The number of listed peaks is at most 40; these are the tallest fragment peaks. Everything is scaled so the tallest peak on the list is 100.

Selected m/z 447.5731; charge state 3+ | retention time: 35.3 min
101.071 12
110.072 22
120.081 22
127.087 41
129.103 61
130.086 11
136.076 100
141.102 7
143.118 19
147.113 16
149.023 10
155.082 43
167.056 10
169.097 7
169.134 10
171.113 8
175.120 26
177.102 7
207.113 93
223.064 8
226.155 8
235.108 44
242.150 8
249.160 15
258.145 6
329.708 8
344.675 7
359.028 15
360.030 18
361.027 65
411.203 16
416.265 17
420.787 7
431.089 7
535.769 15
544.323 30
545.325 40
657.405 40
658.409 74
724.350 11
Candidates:
- GPVQGTIHFEQK (60%)
Neutral mass: 1339.697 Da
What each peak is: 101.071 [Imm-Q], 110.072 [Imm-H], 120.081 [Imm-F], 127.087 [a_2], 129.103 [y_1-H2O], 130.086 [y_1-NH3], 147.113 [y_1], 155.082 [b_2], 226.155 [a_3], 258.145 [y_2-NH3], 344.675 [y_5^2+], 535.769 [y_9-NH3^2+]

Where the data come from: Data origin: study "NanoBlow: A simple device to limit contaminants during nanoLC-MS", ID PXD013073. Sample source (organism): Mus musculus. Sample conditions: material: brain tryptic digest; dose: 100 ng peptide injected. Digestion enzyme: trypsin. How were the spectra acquired? On Q Exactive, using HCD.